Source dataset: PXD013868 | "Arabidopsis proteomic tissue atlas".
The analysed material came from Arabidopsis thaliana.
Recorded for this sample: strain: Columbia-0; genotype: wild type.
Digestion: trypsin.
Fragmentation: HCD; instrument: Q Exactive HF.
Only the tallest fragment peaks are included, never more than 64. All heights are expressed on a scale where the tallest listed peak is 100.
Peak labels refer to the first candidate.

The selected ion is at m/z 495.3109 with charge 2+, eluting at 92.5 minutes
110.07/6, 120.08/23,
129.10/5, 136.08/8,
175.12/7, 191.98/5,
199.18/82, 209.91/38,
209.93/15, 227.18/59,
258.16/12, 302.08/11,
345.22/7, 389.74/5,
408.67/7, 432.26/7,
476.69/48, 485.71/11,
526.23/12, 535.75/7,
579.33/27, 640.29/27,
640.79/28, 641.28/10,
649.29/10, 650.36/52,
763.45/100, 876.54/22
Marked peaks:
175.12	y1 +R
345.22	y3 +GL
432.26	y4 +S
579.33	y5 +F
650.36	y6 +A
763.45	y7 +L
876.54	y8 +L
227.18	b2 +IL
199.18	a2
120.08	imm. F
Possible sequences:
* ILLAFSGLR, probability 99%
Chemical formula: C47H80N12O11 | Explained intensity: 59% | Bonds covered: 7 of 8 | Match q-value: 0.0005 | Order not fixed by the main ion series: G7-L8